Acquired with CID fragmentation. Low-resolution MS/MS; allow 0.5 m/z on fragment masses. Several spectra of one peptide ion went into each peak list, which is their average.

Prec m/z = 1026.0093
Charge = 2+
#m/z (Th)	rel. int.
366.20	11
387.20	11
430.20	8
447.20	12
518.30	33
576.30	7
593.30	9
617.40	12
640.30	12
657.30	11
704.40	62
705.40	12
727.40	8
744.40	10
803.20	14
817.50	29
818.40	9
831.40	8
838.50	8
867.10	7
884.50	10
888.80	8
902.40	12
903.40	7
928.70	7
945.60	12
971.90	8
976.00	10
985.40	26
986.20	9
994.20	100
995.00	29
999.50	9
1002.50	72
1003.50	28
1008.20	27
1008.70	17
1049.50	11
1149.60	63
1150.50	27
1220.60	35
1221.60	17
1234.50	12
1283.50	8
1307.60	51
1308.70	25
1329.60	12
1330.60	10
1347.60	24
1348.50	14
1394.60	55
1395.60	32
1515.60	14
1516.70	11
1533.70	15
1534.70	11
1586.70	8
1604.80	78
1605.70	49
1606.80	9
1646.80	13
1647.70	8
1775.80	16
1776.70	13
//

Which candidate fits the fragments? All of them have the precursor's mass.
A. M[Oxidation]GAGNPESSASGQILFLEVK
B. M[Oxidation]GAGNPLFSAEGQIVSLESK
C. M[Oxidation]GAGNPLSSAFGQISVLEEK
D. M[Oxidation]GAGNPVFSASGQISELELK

C, that is, M[Oxidation]GAGNPLSSAFGQISVLEEK. Matching b and y ions: 5 for A, 8 for B, 24 for C and 8 for D.

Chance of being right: 0.99
Fragment ions: 387.20 y3-H2O; 430.20 b5-NH3; 447.20 b5; 518.30 y4; 617.40 y5; 640.30 b7-NH3; 657.30 b7; 704.40 y6; 705.40 y6 iso1; 727.40 b8-NH3; 744.40 b8; 803.20 y15 2+ or a9; 817.50 y7; 818.40 y7 iso1; 831.40 b9; 902.40 b10; 903.40 b10 iso1; 945.60 y8; 985.40 y9-NH3; 1002.50 y9; 1003.50 y9 iso1; 1049.50 b11; 1149.60 y10; 1150.50 y10 iso1; 1220.60 y11; 1221.60 y11 iso1; 1234.50 b13; 1307.60 y12; 1308.70 y12 iso1; 1329.60 b14-H2O; 1347.60 b14; 1348.50 b14 iso1; 1394.60 y13; 1395.60 y13 iso1; 1515.60 b16-H2O; 1533.70 b16; 1534.70 b16 iso1; 1586.70 y15-H2O; 1604.80 y15; 1605.70 y15 iso1; 1646.80 b17; 1647.70 b17 iso1; 1775.80 b18 or y17